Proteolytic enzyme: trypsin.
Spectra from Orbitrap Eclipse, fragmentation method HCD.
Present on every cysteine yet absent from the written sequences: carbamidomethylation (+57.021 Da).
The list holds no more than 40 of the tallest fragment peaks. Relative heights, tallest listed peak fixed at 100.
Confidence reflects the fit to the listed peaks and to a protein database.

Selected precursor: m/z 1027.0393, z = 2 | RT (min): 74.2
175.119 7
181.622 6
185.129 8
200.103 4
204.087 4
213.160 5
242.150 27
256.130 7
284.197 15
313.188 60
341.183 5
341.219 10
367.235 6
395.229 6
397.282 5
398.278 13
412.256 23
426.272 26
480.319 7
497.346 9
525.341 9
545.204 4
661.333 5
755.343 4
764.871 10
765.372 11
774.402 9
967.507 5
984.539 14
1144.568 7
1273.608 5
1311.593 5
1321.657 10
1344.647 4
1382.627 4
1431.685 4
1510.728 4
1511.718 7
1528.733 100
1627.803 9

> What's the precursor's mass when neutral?
Computed: 2052.064 Da. Method: (m/z − 1.00728) × 2.

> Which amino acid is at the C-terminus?
Lysine [K].

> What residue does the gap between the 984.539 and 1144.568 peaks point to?
A difference of 160.029 is observed; it matches cysteine (C) with carbamidomethylation, residue mass 160.031.

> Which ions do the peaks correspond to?
774.40: y7; 984.54: y9; 1144.57: y10; 1273.61: y11; 1344.65: y12; 1431.69: y13; 1528.73: y14; 764.87: y14++; 1627.80: y15; 242.15: b2; 313.19: b3; 426.27: b4; 525.34: b5; 967.51: y9-NH3; 1510.73: y14-H2O; 1511.72: y14-NH3; 398.28: a4; 497.35: a5; 185.13: AL internal; 200.10: QA internal; 213.16: LV internal; 256.13: PSA internal; 284.20: ALV internal; 412.26: QALV internal; 545.20: PSAEC internal; 765.37: y14++ isotope

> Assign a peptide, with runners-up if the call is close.
LQALVPSAECPIAEENLAK (99%)